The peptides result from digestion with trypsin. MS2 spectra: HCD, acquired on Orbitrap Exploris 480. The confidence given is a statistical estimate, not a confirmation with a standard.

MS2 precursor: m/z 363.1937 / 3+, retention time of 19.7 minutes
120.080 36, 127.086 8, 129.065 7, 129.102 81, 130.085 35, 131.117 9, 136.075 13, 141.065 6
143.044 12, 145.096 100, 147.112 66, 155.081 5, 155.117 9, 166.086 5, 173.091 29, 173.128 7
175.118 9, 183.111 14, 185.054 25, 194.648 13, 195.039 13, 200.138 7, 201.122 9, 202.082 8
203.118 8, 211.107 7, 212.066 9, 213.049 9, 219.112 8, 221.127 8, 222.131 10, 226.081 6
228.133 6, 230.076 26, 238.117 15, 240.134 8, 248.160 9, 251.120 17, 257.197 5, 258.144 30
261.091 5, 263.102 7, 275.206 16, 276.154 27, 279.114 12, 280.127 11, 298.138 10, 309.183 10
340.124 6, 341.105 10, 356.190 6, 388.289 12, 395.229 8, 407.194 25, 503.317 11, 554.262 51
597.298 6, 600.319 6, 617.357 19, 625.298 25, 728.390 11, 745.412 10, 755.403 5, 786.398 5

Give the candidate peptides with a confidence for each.
DNIQNDLKK
Confidence in the match: 99%

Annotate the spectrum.
129.102 is y1-H2O, 130.085 is y1-NH3, 147.112 is y1, 194.648 is y3 2+, 202.082 is a2, 212.066 is b2-H2O, 213.049 is b2-NH3, 230.076 is b2, 257.197 is y2-H2O, 275.206 is y2, 309.183 is y5 2+, 356.190 is int NIQ, 388.289 is y3, 503.317 is y4, 617.357 is y5, 728.390 is y6-NH3, 745.412 is y6

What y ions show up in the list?
y1, y2, y3, y4, y5 and y6.